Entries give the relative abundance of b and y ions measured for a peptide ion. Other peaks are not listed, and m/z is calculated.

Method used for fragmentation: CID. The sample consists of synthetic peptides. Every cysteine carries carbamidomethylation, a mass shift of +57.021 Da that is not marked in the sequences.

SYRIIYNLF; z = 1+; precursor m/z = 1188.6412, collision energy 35
1023.562 / 100 [b8+], 910.478 / 97 [b7+], 407.204 / 30 [b3+], 796.435 / 25 [b6+]
938.546 / 23 [y7+], 633.372 / 19 [b5+], 520.288 / 14 [b4+], 1101.609 / 8 [y8+]
556.277 / 6 [y4+], 782.445 / 3 [y6+], 669.361 / 1 [y5+], 393.213 / 1 [y3+]

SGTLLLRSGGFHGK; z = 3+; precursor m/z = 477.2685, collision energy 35
423.222 / 100 [y8++], 536.307 / 54 [y10++], 471.772 / 34 [b10++], 592.849 / 20 [y11++]
643.372 / 10 [y12++], 341.193 / 5 [y3+], 479.764 / 4 [y9++], 689.337 / 4 [y7+]
602.305 / 4 [y6+], 246.108 / 3 [b3+], 642.346 / 3 [b13++], 671.883 / 3 [y13++]
371.235 / 2 [b7++], 359.193 / 2 [b4+], 545.283 / 2 [y5+], 545.306 / 2 [b11++]
613.836 / 1 [b12++], 204.134 / 1 [y2+], 585.361 / 1 [b6+], 414.751 / 1 [b8++]
472.277 / 1 [b5+], 145.061 / 1 [b2+], 345.172 / 1 [y7++], 488.262 / 1 [y4+]
147.113 / 1 [y1+], 741.462 / 1 [b7+], 171.100 / 1 [y3++], 273.145 / 1 [y5++]
828.494 / 1 [b8+], 845.438 / 1 [y8+], 885.515 / 1 [b9+], 1071.606 / 1 [y10+]
942.537 / 1 [b10+], 1089.605 / 1 [b11+]

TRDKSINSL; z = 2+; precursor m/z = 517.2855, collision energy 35
701.394 / 100 [b6+], 451.738 / 70 [b8++], 501.278 / 35 [b4+], 408.222 / 31 [b7++]
815.437 / 25 [b7+], 373.183 / 21 [b3+], 219.134 / 21 [y2+], 333.177 / 19 [y3+]
776.415 / 12 [y7+], 661.388 / 11 [y6+], 258.156 / 11 [b2+], 588.310 / 9 [b5+]
351.201 / 9 [b6++], 902.469 / 6 [b8+], 466.762 / 4 [y8++], 446.261 / 4 [y4+]
533.293 / 3 [y5+], 294.659 / 2 [b5++], 251.143 / 1 [b4++], 331.198 / 1 [y6++]
932.516 / 1 [y8+]

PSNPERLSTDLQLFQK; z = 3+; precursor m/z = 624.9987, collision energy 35
844.952 / 100 [y14++], 787.930 / 98 [y13++], 888.468 / 69 [y15++], 596.832 / 41 [y10++]
549.265 / 21 [b10++], 776.466 / 19 [y6+], 726.378 / 13 [b13++], 669.836 / 13 [b12++]
663.382 / 11 [y5+], 535.324 / 9 [y4+], 863.942 / 8 [b15++], 799.912 / 8 [b14++]
422.240 / 7 [y3+], 540.290 / 7 [y9++], 299.135 / 6 [b3+], 794.416 / 6 [b7+]
396.188 / 6 [b4+], 739.404 / 6 [y12++], 992.541 / 6 [y8+], 891.493 / 6 [y7+]
681.331 / 5 [b6+], 491.751 / 5 [b9++], 446.250 / 4 [y7++], 525.230 / 4 [b5+]
881.448 / 3 [b8+], 388.737 / 3 [y6++], 275.171 / 3 [y2+], 332.195 / 3 [y5++]
341.169 / 3 [b6++], 185.092 / 3 [b2+], 441.227 / 3 [b8++], 1079.573 / 1 [y9+]
1097.522 / 1 [b10+], 1210.606 / 1 [b11+], 1348.758 / 1 [y11+], 982.495 / 1 [b9+]
268.166 / 1 [y4++], 1338.665 / 1 [b12+], 1192.657 / 1 [y10+], 1477.801 / 1 [y12+]
1451.749 / 1 [b13+]

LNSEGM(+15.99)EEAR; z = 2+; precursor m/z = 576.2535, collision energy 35
924.373 / 100 [y8+], 708.298 / 71 [y6+], 837.341 / 29 [y7+], 228.134 / 25 [b2+]
462.690 / 24 [y8++], 519.711 / 22 [y9++], 504.241 / 14 [y4+], 246.156 / 13 [y2+]
906.351 / 12 [b8+], 444.209 / 9 [b4+], 375.199 / 8 [y3+], 315.166 / 8 [b3+]
651.277 / 7 [y5+], 977.388 / 4 [b9+], 175.119 / 3 [y1+], 1038.416 / 3 [y9+]
648.266 / 2 [b6+], 777.308 / 2 [b7+], 501.230 / 1 [b5+], 326.142 / 1 [y5++]
419.174 / 1 [y7++], 354.653 / 1 [y6++]

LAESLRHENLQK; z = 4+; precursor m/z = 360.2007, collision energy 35
442.237 / 100 [y11+++], 418.558 / 24 [y10+++], 562.812 / 11 [y9++], 185.128 / 3 [b2+]
404.227 / 3 [b7++], 350.849 / 3 [b9+++], 525.770 / 2 [b9++], 375.544 / 2 [y9+++]
582.312 / 1 [b10++], 388.255 / 1 [y3+], 388.544 / 1 [b10+++], 147.113 / 1 [y1+]
502.298 / 1 [y4+], 627.333 / 1 [y10++], 519.296 / 1 [y8++], 462.754 / 1 [y7++]
312.835 / 1 [b8+++], 316.174 / 1 [y5++], 275.171 / 1 [y2+], 631.341 / 1 [y5+]
269.821 / 1 [b7+++], 401.203 / 1 [b4+], 346.533 / 1 [y8+++], 335.698 / 1 [b6++]
384.704 / 1 [y6++], 670.388 / 1 [b6+], 194.631 / 1 [y3++], 314.171 / 1 [b3+]
251.653 / 1 [y4++], 138.089 / 1 [y2++], 768.400 / 1 [y6+], 807.447 / 1 [b7+]
308.839 / 1 [y7+++]

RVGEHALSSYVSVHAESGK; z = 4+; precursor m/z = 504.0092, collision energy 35
625.804 / 100 [y12++], 290.154 / 84 [b5++], 325.672 / 75 [b6++], 682.346 / 75 [y13++]
457.241 / 58 [y9++], 628.305 / 49 [y6+], 717.865 / 39 [y14++], 382.214 / 37 [b7++]
491.246 / 37 [y5+], 314.656 / 34 [y6++], 442.241 / 34 [b4+], 574.957 / 33 [b16+++]
550.778 / 32 [b10++], 582.288 / 31 [y11++], 538.772 / 30 [y10++], 579.300 / 28 [b5+]
600.312 / 28 [b11++], 814.405 / 27 [y8+], 531.943 / 19 [b15+++], 650.337 / 19 [b6+]
469.246 / 17 [b9++], 420.209 / 16 [y4+], 425.730 / 15 [b8++], 622.975 / 14 [b18+++]
462.577 / 14 [b13+++], 291.166 / 11 [y3+], 455.233 / 11 [y13+++], 643.828 / 11 [b12++]
586.620 / 11 [y17+++], 727.373 / 10 [y7+], 429.554 / 10 [b12+++], 407.706 / 9 [y8++]
524.599 / 8 [y15+++], 913.474 / 8 [y9+], 619.643 / 8 [y18+++], 388.528 / 7 [y11+++]
364.190 / 7 [y7++], 359.517 / 6 [y10+++], 763.421 / 5 [b7+], 693.362 / 4 [b13++]
305.163 / 4 [y9+++], 217.450 / 4 [b6+++], 400.544 / 4 [b11+++], 367.521 / 4 [b10+++]
272.140 / 4 [y8+++], 313.167 / 3 [b9+++], 313.198 / 3 [b3+], 157.103 / 3 [b3++]
204.134 / 3 [y2+], 861.932 / 3 [b16++], 243.129 / 2 [y7+++], 797.410 / 2 [b15++]
147.113 / 2 [y1+], 256.177 / 2 [b2+], 246.127 / 2 [y5++], 417.539 / 2 [y12+++]
1163.569 / 2 [y11+], 284.156 / 2 [b8+++], 937.485 / 2 [b9+], 905.448 / 1 [b17++]
1076.537 / 1 [y10+], 1250.601 / 1 [y12+], 850.453 / 1 [b8+], 850.916 / 1 [y16++]
786.394 / 1 [y15++], 255.145 / 1 [b7+++], 146.087 / 1 [y3++], 879.426 / 1 [y17++]
210.106 / 1 [y6+++], 1199.617 / 1 [b11+], 933.958 / 1 [b18++]

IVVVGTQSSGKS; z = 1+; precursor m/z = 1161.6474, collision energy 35
751.358 / 100 [y8+], 850.427 / 94 [y9+], 1056.605 / 91 [b11+], 949.495 / 82 [y10+]
784.456 / 28 [b8+], 697.424 / 27 [b7+], 694.337 / 22 [y7+], 928.510 / 15 [b10+]
593.289 / 15 [y6+], 465.230 / 12 [y5+], 871.488 / 10 [b9+], 468.318 / 9 [b5+]
411.297 / 8 [b4+], 569.366 / 7 [b6+], 1048.563 / 5 [y11+], 378.198 / 4 [y4+]

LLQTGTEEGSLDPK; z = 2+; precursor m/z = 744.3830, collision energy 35
1244.600 / 100 [b12+], 631.299 / 95 [y12++], 1133.532 / 66 [y11+], 244.166 / 50 [y2+]
1032.484 / 45 [y10+], 616.330 / 28 [y6+], 874.415 / 23 [y8+], 359.193 / 22 [y3+]
975.463 / 20 [y9+], 1129.573 / 18 [b11+], 355.234 / 13 [b3+], 1261.591 / 13 [y12+]
456.282 / 11 [b4+], 559.309 / 11 [y5+], 872.436 / 9 [b8+], 614.351 / 8 [b6+]
513.303 / 7 [b5+], 1016.490 / 6 [b10+], 687.841 / 5 [y13++], 227.175 / 5 [b2+]
472.277 / 5 [y4+], 929.457 / 4 [b9+], 1341.653 / 2 [b13+], 488.235 / 2 [y9++]
567.270 / 2 [y11++], 373.190 / 1 [y7++], 1374.675 / 1 [y13+]

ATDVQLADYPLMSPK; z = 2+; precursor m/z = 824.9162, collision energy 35
1021.502 / 100 [y9+], 950.465 / 62 [y8+], 1134.586 / 50 [y10+], 672.375 / 43 [y6+]
835.438 / 38 [y7+], 628.330 / 33 [b6+], 977.457 / 32 [b9+], 1318.635 / 30 [b12+]
1262.645 / 28 [y11+], 699.367 / 28 [b7+], 331.198 / 24 [y3+], 814.394 / 15 [b8+]
681.360 / 13 [y12++], 789.398 / 12 [y14++], 1405.667 / 12 [b13+], 387.187 / 10 [b4+]
515.246 / 8 [b5+], 462.238 / 7 [y4+], 511.255 / 7 [y9++], 1502.720 / 6 [b14+]
288.119 / 5 [b3+], 1187.594 / 5 [b11+], 1074.510 / 3 [b10+], 738.874 / 3 [y13++]
1361.713 / 3 [y12+], 418.223 / 3 [y7++], 244.166 / 3 [y2+], 575.322 / 2 [y5+]
1476.740 / 1 [y13+]

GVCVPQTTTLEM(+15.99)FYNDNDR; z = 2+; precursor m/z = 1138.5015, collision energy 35
930.907 / 100 [y15++], 1860.807 / 89 [y15+], 1219.468 / 50 [y9+], 980.441 / 34 [y16++]
1090.426 / 34 [y8+], 943.390 / 30 [y7+], 796.322 / 29 [y6+], 1433.600 / 29 [y11+]
1333.613 / 27 [b12+], 633.259 / 24 [y5+], 1060.457 / 23 [y17++], 1534.648 / 21 [y12+]
944.451 / 20 [b9+], 1635.696 / 20 [y13+], 1332.552 / 20 [y10+], 1057.535 / 16 [b10+]
1643.744 / 10 [b14+], 1480.681 / 10 [b13+], 416.196 / 9 [b4+], 1186.577 / 8 [b11+]
519.216 / 8 [y4+], 843.403 / 8 [b8+], 404.189 / 7 [y3+], 1757.787 / 5 [b15+]
641.308 / 5 [b6+], 742.355 / 4 [b7+], 1872.814 / 4 [b16+], 1763.754 / 3 [y14+]
1959.875 / 3 [y16+], 882.381 / 2 [y14++], 1986.857 / 1 [b17+], 513.249 / 1 [b5+]
317.128 / 1 [b3+], 818.351 / 1 [y13++], 610.238 / 1 [y9++], 717.304 / 1 [y11++]
767.828 / 1 [y12++]

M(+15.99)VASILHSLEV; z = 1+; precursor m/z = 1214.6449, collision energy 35
1097.566 / 100 [b10+], 968.523 / 43 [b9+], 968.541 / 43 [y9+], 768.407 / 31 [b7+]
584.304 / 29 [y5+], 855.439 / 26 [b8+], 697.388 / 16 [y6+], 897.504 / 8 [y8+]
810.472 / 5 [y7+], 631.348 / 4 [b6+], 1067.609 / 2 [y10+], 518.264 / 1 [b5+]
405.180 / 1 [b4+], 360.213 / 1 [y3+]

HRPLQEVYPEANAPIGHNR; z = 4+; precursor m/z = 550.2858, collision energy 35
693.379 / 100 [y6+], 588.299 / 93 [y11++], 717.860 / 90 [b12++], 753.378 / 77 [b13++]
512.272 / 72 [b8++], 660.838 / 67 [b11++], 347.193 / 62 [y6++], 669.831 / 54 [y12++]
483.242 / 53 [y4+], 502.588 / 45 [b13+++], 625.320 / 42 [b10++], 430.741 / 39 [b7++]
478.909 / 38 [b12+++], 719.365 / 33 [y13++], 417.216 / 23 [b10+++], 381.206 / 23 [b6++]
446.890 / 21 [y12+++], 475.252 / 21 [y9++], 392.535 / 20 [y11+++], 596.326 / 19 [y5+]
382.712 / 18 [y7++], 440.895 / 17 [b11+++], 1023.537 / 16 [b8+], 504.304 / 15 [b4+]
860.474 / 15 [b7+], 675.341 / 14 [b18+++], 632.363 / 13 [b5+], 761.405 / 13 [b6+]
539.773 / 13 [y10++], 426.221 / 13 [y3+], 316.685 / 11 [b5++], 783.887 / 11 [y14++]
211.459 / 9 [b5+++], 603.308 / 9 [y16+++], 175.119 / 9 [y1+], 439.733 / 8 [y8++]
242.125 / 8 [y4++], 374.201 / 8 [b9+++], 764.416 / 8 [y7+], 635.659 / 7 [y17+++]
479.913 / 7 [y13+++], 294.167 / 6 [b2+], 858.447 / 6 [b15++], 560.799 / 6 [b9++]
341.851 / 6 [b8+++], 878.459 / 5 [y8+], 289.162 / 5 [y2+], 317.170 / 5 [y9+++]
360.184 / 5 [y10+++], 199.447 / 4 [y5+++], 391.220 / 4 [b3+], 572.634 / 4 [b15+++]
565.613 / 4 [y15+++], 293.491 / 3 [y8+++], 287.496 / 3 [b7+++], 904.458 / 2 [y16++]
255.477 / 2 [y7+++], 254.473 / 2 [b6+++], 949.496 / 2 [y9+], 196.114 / 1 [b3++]
955.487 / 1 [b17++], 1012.508 / 1 [b18++], 1078.539 / 1 [y10+]